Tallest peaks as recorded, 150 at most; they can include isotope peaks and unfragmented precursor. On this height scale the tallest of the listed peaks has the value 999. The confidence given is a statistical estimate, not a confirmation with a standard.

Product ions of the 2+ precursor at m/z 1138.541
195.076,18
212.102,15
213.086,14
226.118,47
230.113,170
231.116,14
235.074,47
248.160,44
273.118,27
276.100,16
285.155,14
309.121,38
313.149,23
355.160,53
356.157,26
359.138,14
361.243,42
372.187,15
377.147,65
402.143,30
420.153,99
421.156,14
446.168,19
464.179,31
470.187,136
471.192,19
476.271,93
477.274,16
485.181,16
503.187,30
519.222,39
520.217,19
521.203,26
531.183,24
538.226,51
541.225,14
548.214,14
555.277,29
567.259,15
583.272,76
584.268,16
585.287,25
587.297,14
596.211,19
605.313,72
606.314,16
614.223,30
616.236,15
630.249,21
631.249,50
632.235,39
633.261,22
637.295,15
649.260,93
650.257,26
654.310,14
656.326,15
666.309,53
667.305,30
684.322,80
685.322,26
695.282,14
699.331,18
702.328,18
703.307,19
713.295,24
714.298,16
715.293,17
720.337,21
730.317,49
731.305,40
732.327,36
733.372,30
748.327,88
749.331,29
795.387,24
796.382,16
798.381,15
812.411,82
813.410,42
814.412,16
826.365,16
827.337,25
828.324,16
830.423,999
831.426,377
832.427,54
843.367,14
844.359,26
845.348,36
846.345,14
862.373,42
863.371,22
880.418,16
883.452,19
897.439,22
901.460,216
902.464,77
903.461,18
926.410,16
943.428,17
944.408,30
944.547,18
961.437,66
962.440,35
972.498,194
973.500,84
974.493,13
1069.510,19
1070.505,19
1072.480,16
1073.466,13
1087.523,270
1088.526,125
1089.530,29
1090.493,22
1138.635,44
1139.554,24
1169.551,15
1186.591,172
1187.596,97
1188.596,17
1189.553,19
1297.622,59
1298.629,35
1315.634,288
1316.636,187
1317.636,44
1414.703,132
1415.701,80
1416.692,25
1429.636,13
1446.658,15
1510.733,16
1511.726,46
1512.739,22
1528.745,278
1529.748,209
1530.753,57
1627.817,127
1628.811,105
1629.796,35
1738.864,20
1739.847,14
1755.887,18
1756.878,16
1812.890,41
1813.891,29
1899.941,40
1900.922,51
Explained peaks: y2 +TK = 248.16; y3 +L = 361.24; y4 +D = 476.27; y5 +E = 605.31; y6 +Q = 733.37; y7 +P = 830.42; y8 +A = 901.46; y9 +A = 972.50; y10 +D = 1087.52; y11 +V = 1186.59; y12 +E = 1315.63; y13 +V = 1414.70; y14 +N = 1528.75; y15 +V = 1627.82; y16 +Q = 1755.89; y17 +G = 1812.89; y18 +S = 1899.94; b2 +TQ = 230.11; b3 +M[Oxidation] = 377.15; b4 +S = 464.18; b5 +G = 521.20; b6 +Q = 649.26; b7 +V = 748.33; b8 +N = 862.37; b9 +V = 961.44; b11 +EV = 1189.55; b14 +DAA = 1446.66; y5-H2O = 587.30; y7-H2O = 812.41; y8-H2O = 883.45; y10-H2O = 1069.51; y10-NH3 = 1070.51; y11-NH3²⁺ = 585.29; y12-H2O = 1297.62; y14-H2O = 1510.73; y14-NH3 = 1511.73; b2-H2O = 212.10; b2-NH3 = 213.09; b3-CH4SO = 313.15; b3-H2O = 359.14; b4-H2O = 446.17; b5-H2O = 503.19; b6-H2O = 631.25; b6-NH3 = 632.24; b7-H2O = 730.32; b7-NH3 = 731.31; b8-H2O = 844.36; b8-NH3 = 845.35; b9-CH4SO = 897.44; b9-H2O = 943.43; b9-NH3 = 944.41; b10-H2O = 1072.48; b14-NH3 = 1429.64; a7 = 720.34; internal PQ = 226.12; internal M[Oxidation]S = 235.07; internal SGQ = 273.12; internal QM[Oxidation] = 276.10; internal GQV = 285.16; internal PQE = 355.16; internal SGQV = 372.19; internal QM[Oxidation]SG = 420.15; internal PQED = 470.19; internal PQEDL = 583.27; internal PQEDLT = 684.32; b2 13C = 231.12; internal QM[Oxidation]SG 13C = 421.16; internal PQED 13C = 471.19; y4 13C = 477.27; y5 13C = 606.31; b6 13C = 650.26; internal PQEDLT 13C = 685.32; b7 13C = 749.33; y7-H2O 13C = 813.41; y7-H2O 13C2 = 814.41; y7 13C = 831.43; y7 13C2 = 832.43; b8-NH3 13C = 846.35; b8 13C = 863.37; y8 13C = 902.46; y8 13C2 = 903.46; b9 13C = 962.44; y9 13C = 973.50; y10 13C = 1088.53; y10 13C2 = 1089.53; y11 13C = 1187.60; y11 13C2 = 1188.60; y12-H2O 13C = 1298.63; y12 13C = 1316.64; y12 13C2 = 1317.64; y13 13C = 1415.70; y14-NH3 13C = 1512.74; y14 13C = 1529.75; y14 13C2 = 1530.75; y15 13C = 1628.81; y16 13C = 1756.88; y17 13C = 1813.89
Suggested sequence: TQM[Oxidation]SGQVNVEVDAAPQEDLTK 99%
Mods: oxidation on M3
Elemental formula: C93H154N26O38S
Calculated monoisotopic mass: 2275.0638 Da
Share of listed intensity explained: 85%
Bonds covered: 18 of 20
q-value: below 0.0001
Measured neutral mass: 2275.067 Da

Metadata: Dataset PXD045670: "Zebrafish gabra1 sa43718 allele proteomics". Species of origin: Danio rerio. Conditions of this sample: material: whole brain homogenate. Digestion protease: trypsin. For these measurements the instrument was Q Exactive.